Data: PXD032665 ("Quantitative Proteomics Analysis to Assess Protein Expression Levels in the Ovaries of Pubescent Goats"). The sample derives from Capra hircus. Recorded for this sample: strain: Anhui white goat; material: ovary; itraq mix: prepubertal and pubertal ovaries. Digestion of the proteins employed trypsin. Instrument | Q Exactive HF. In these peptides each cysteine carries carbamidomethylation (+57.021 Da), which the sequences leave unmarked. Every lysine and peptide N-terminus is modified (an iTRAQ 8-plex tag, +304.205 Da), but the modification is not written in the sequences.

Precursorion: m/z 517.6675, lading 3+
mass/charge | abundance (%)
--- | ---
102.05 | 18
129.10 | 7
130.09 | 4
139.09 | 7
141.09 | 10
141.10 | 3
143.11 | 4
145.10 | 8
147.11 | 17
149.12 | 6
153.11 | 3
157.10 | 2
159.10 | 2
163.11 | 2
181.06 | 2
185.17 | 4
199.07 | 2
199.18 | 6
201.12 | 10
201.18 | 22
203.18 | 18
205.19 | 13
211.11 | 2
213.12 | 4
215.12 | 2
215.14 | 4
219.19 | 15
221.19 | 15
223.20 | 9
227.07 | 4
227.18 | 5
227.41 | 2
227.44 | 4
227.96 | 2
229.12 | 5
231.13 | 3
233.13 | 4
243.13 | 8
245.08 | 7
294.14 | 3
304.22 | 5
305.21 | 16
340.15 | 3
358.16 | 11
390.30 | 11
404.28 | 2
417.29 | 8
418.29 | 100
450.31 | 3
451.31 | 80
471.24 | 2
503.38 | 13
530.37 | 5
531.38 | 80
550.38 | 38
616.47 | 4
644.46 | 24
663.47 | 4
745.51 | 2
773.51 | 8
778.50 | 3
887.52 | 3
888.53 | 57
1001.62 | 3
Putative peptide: LLLEDLVK
Match probability: 99%
Next best: none
Mods: only the fixed ones; Formula: C58[13C]14H127N15[15N]2O19; Mass error: -6.3 ppm; Matched intensity: 68%; Stretches of unproven order: none
Annotation:
102.05: immonium E
199.18: int LL-CO
201.12: int DL-CO
215.14: int LE-CO
227.07: int ED-H2O
227.18: int LL
229.12: int DL
243.13: int LE
245.08: int ED
305.21: cleaved tag
390.30: a1
418.29: b1
451.31: y1
471.24: int LLED
503.38: a2
531.38: b2
550.38: y2
616.47: a3
644.46: b3
663.47: y3
745.51: a4
773.51: b4
778.50: y4
888.53: b5
1001.62: b6